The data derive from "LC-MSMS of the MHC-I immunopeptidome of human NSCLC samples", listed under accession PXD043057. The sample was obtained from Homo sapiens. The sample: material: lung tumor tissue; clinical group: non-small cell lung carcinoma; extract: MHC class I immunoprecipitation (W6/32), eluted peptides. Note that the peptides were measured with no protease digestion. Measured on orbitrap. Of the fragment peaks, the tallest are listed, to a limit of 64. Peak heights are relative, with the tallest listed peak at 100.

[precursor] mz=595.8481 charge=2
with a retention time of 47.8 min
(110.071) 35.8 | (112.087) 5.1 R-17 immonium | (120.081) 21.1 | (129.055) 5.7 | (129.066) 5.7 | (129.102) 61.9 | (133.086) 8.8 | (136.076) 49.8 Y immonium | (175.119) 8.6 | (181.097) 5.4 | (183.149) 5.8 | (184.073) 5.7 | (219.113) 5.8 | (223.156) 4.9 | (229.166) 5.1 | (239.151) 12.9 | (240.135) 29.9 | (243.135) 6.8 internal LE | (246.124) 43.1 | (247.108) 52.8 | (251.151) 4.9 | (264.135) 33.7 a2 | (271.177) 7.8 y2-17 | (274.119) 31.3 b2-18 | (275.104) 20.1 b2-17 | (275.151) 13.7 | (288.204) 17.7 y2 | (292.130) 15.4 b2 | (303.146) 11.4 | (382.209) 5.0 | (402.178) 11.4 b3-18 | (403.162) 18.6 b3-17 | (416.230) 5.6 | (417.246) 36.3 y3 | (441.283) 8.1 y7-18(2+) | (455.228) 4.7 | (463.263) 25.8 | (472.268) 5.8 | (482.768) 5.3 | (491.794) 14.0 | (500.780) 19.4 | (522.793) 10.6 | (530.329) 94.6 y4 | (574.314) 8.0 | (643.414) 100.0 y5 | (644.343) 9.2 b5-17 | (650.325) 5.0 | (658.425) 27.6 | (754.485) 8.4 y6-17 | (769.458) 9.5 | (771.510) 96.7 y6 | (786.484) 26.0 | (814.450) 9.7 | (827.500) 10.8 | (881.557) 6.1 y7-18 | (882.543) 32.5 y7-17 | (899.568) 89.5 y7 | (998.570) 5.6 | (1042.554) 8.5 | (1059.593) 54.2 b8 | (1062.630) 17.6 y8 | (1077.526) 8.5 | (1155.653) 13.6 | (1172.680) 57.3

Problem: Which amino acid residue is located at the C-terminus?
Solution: Leucine or isoleucine, written L/I.

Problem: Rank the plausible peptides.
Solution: QYQKILERL
Chance of being right: 99%

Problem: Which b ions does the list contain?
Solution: b2 and b8.